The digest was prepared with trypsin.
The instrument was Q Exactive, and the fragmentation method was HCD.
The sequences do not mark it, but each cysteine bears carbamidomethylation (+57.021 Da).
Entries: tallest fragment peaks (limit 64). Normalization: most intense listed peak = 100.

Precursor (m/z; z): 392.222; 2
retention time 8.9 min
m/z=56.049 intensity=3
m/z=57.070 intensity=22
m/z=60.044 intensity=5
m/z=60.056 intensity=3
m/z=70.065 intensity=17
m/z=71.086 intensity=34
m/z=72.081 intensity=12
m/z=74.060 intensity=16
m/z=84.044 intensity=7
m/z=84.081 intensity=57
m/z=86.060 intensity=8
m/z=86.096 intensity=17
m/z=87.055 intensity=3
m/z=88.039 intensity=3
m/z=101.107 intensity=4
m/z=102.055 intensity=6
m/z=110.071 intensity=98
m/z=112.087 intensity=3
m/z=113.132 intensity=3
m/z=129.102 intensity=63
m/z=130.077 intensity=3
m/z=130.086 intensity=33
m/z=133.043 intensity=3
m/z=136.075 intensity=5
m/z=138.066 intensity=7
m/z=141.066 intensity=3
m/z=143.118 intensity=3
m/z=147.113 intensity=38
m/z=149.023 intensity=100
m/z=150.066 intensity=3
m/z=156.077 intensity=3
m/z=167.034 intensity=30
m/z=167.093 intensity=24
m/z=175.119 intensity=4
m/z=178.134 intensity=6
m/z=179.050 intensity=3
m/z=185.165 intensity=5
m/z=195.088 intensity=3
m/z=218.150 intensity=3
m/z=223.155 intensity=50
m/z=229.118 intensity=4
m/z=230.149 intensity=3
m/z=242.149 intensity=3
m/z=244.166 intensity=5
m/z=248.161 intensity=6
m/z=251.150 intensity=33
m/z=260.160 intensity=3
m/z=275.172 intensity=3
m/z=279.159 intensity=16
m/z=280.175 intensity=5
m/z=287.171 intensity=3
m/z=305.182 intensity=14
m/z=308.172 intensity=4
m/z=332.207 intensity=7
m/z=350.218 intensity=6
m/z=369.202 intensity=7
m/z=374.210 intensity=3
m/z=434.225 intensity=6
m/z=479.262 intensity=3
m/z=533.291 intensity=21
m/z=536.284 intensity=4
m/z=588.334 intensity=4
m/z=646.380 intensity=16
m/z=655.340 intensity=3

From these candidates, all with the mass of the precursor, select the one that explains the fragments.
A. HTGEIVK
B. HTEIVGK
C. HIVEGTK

Answer: C

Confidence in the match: 99%
Identified fragments: 110.071 immonium H, 129.102 y1-H2O, 84.081 immonium K-NH3, 223.155 a2, 147.113 y1, 251.150 b2, 130.086 y1-NH3, 533.291 y5, 86.096 immonium L/I, 646.380 y6, 74.060 immonium T, 305.182 y3, 72.081 immonium V, 84.044 immonium E-H2O, 332.207 b3-H2O, 102.055 immonium E, 350.218 b3, 434.225 y4, 248.161 y2, 101.107 immonium K, 536.284 b5, 229.118 VE internal, 287.171 y3-H2O, 230.149 y2-H2O, 479.262 b4